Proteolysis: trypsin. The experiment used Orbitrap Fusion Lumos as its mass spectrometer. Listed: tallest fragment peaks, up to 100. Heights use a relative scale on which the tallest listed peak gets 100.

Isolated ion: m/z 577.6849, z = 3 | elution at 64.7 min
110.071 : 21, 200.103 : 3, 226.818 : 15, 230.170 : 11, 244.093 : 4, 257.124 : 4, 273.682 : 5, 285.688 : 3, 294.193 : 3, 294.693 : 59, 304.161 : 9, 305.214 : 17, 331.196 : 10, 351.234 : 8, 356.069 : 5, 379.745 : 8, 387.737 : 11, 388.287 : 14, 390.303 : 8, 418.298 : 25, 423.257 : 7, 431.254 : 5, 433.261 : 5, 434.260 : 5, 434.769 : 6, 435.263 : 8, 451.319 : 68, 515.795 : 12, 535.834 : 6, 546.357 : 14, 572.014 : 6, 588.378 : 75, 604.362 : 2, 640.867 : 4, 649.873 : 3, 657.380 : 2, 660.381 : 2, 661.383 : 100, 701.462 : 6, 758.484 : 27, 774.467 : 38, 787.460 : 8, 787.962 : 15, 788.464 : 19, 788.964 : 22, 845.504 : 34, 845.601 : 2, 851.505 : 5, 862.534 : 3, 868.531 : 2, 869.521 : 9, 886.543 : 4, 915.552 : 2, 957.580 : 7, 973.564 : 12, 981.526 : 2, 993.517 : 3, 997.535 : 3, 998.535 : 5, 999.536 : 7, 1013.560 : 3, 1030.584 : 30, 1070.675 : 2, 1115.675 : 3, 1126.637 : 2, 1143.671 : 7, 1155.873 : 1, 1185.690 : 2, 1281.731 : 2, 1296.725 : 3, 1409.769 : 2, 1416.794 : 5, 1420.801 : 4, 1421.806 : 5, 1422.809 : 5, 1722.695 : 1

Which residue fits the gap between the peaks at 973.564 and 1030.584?
The peaks are 57.020 apart, matching glycine (G) with residue mass 57.021.

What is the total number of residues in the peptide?
Its length is 10 residues.

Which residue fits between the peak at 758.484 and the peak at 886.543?
Taking the difference yields 128.059, in agreement with glutamine (Q), residue mass 128.059.

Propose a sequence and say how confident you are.
(tmtpro)-IQDLAQGIHK(tmtpro) (99%)

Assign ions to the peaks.
451.319,y1
588.378,y2
294.693,y2^2
701.462,y3
351.234,y3^2
758.484,y4
379.745,y4^2
886.543,y5
957.580,y6
535.834,y7^2
1185.690,y8
657.380,y9^2
418.298,b1
546.357,b2
661.383,b3
774.467,b4
845.504,b5
973.564,b6
1030.584,b7
1143.671,b8
640.867,b9^2
869.521,y5-17
435.263,y5-17^2
1296.725,y9-17
1013.560,b7-17
1126.637,b8-17
390.303,a1
1115.675,a8
572.014,p-17^3
200.103,internal-AQ
244.093,internal-QD
257.124,internal-AQG
110.071,imm. H
305.214,tag ion

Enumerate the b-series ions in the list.
b1, b2, b3, b4, b5, b6, b7, b8 and b9.

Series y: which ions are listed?
y1, y2, y3, y4, y5, y6, y7, y8 and y9.

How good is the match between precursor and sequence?
The error is -0.4 ppm, given a calculated m/z of 577.6851.

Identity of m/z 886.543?
Ion: y5. m/z: 886.543. Corresponds to the last 5 residues (QGIHK), charge 1+.